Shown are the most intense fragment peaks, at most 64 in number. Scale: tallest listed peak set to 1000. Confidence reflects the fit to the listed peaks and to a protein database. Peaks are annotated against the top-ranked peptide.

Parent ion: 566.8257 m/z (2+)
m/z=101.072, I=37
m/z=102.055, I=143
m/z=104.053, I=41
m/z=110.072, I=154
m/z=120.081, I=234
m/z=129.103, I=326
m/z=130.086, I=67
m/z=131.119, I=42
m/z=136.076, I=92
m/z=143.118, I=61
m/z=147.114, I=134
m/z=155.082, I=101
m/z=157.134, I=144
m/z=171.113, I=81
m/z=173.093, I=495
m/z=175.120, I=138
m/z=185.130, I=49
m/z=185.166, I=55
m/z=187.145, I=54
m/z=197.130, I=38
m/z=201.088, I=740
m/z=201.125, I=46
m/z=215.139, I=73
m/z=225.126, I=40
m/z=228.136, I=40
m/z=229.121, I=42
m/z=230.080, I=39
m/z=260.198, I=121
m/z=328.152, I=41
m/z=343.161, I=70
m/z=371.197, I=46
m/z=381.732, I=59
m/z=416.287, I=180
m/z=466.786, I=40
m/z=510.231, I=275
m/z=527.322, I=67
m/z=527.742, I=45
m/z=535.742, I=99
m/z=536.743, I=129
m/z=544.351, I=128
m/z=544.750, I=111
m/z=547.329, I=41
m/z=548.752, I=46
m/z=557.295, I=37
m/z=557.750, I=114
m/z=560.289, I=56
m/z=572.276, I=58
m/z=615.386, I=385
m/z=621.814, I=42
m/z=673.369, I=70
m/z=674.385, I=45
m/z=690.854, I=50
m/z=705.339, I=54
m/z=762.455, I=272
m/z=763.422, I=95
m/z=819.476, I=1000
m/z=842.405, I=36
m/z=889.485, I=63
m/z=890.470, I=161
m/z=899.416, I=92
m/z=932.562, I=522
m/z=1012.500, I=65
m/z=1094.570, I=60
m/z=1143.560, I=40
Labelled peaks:
147.114 y1+
260.198 y2+
416.287 y4+
544.351 y5+
615.386 y6+
762.455 y7+
381.732 y7++
819.476 y8+
932.562 y9+
466.786 y9++
201.088 b2+
371.197 b4+
129.103 y1-H2O+
130.086 y1-NH3+
527.322 y5-NH3+
173.093 a2+
143.118 int. LG-CO
171.113 int. LG
101.072 imm. Q
102.055 imm. E
120.081 imm. F
Putative peptide: AELGFAQGVLK - 0.99
Modifications: none; Explained intensity: 62%; Bonds covered: 8 of 10; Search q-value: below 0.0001; Protein: Methyl-accepting chemotaxis protein (DVU_2295, Q729Q4); Protein positions: 363-373; Observed mass: 1131.637 Da; Residues the ladder does not order: A1-E2, G8-V9

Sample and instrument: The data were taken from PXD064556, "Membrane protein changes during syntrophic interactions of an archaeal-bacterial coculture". Organisms in this study: Nitratidesulfovibrio vulgaris str. Hildenborough and Methanococcus maripaludis S2. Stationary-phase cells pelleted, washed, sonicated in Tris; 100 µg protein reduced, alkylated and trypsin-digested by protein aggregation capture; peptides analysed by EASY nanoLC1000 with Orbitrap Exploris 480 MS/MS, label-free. The digest was prepared with trypsin. Fragmentation was carried out by HCD, with Orbitrap Exploris 480 as the instrument.